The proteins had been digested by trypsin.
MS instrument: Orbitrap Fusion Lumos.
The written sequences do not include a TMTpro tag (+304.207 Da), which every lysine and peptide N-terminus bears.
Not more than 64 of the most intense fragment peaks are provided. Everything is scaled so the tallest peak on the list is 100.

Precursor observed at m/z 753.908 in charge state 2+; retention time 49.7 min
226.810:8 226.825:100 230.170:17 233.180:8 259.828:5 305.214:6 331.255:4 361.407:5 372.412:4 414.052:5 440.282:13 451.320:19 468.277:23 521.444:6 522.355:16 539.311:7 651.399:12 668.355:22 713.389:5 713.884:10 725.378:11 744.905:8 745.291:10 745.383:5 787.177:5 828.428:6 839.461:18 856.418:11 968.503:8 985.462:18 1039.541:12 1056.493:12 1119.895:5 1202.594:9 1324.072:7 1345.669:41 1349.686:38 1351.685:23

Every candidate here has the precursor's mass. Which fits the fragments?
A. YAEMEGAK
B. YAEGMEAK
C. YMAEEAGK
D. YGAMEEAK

B, that is, YAEGMEAK. Ion types: b and y; matched: 10 for A, 13 for B, 4 for C and 8 for D.

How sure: 99%
Annotated peaks: 451.320 (y1); 522.355 (y2); 651.399 (y3); 839.461 (y5); 968.503 (y6); 1039.541 (y7); 468.277 (b1); 539.311 (b2); 668.355 (b3); 725.378 (b4); 856.418 (b5); 985.462 (b6); 1056.493 (b7); 440.282 (a1); 828.428 (a5); 744.905 (precursor-H2O(2+)); 305.214 (tag ion)